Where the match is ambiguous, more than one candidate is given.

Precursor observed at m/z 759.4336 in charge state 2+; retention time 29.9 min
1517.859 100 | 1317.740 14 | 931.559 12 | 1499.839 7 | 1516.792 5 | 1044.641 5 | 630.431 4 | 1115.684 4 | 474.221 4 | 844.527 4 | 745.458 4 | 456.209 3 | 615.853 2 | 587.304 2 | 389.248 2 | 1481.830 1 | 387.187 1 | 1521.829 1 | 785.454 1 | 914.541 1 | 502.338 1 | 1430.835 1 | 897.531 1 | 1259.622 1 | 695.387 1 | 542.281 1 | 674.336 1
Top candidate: SLSDAISVDKLNKK (almost certain)
Mods: none
Molecular formula: C65H116N18O23
Error: +4.3 ppm
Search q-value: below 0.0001
Protein: DUF4920 domain-containing protein (D1632_11780, A0A3M7L6D8)
Location: 49-62
Species: Chryseobacterium nematophagum
Residues the ladder does not order: N12-K14
Annotation:
  387.187 internal-LSDA
  389.248 y3+
  456.209 b5-H2O+
  474.221 b5+
  502.338 y4+
  587.304 b6+
  615.853 y11++
  630.431 y5+
  674.336 b7+
  745.458 y6+
  844.527 y7+
  914.541 y8-NH3+
  931.559 y8+
  1044.641 y9+
  1115.684 y10+
  1317.740 y12+
  1430.835 y13+
  1517.859 parent+

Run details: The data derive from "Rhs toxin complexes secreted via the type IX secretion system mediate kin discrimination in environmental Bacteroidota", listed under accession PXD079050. The sample originates from Chryseobacterium nematophagum. Conditions of this sample: material: culture supernatant (secreted proteins); genotype: wild type; time: overnight culture; extract: TCA precipitation. Proteolysis: trypsin. Acquisition was done on timsTOF HT.